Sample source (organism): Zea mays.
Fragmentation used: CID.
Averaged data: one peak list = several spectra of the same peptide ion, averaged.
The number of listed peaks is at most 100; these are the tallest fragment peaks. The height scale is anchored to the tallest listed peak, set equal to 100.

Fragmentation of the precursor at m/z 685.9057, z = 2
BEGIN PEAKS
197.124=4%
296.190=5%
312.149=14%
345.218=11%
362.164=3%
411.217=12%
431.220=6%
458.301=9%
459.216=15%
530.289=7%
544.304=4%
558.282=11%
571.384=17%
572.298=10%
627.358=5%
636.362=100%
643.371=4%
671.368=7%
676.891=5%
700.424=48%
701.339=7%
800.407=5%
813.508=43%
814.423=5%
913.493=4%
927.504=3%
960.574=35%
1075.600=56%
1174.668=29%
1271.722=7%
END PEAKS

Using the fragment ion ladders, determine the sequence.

Precursor: m/z 685.9057; charge: 2+; neutral mass: 1369.797 Da.

The y-ion series, read from the C-terminus, with a start of 19.018 (water plus a proton):
y 345.218: +326.200 = a gap, not read here
y 458.301: +113.083 = L/I
y 571.384: +113.083 = L/I
y 700.424: +129.040 = E
y 813.508: +113.084 = L/I
y 960.574: +147.066 = F
y 1075.600: +115.026 = D
y 1174.668: +99.068 = V
y 1271.722: +97.054 = P
Between the last y ion and the whole peptide (MH+): 99.08 = V

b ladder, read from the N-terminal end, beginning with a proton (1.007):
b2 197.124: +196.117 = a gap consistent with P + V
b3 296.190: +99.066 = V
b4 411.217: +115.027 = D
b5 558.282: +147.065 = F
b6 671.368: +113.086 = L/I
b7 800.407: +129.039 = E
b8 913.493: +113.086 = L/I

These steps get as far as VPVDFLELL<gap 326.200>, leaving the gaps open. L = Leu or Ile.

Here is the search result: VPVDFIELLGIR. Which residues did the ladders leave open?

326.200 Da is GIR, whose residues add up to 326.207.
The whole peptide comes to 1369.797 Da, against 1369.797 measured.

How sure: almost certain, 99%
Fragment assignments:
197.124  b2
296.190  b3
312.149  int. PVD
345.218  y3
362.164  int. VDF
411.217  b4
458.301  y4
459.216  int. PVDF
530.289  a5
558.282  b5
571.384  y5
572.298  int. PVDFI
627.358  y11-H2O++
636.362  y11++
643.371  a6
671.368  b6
676.891  prec-H2O++
700.424  y6
701.339  int. PVDFIE
800.407  b7
813.508  y7
913.493  b8
960.574  y8
1075.600  y9
1174.668  y10
1271.722  y11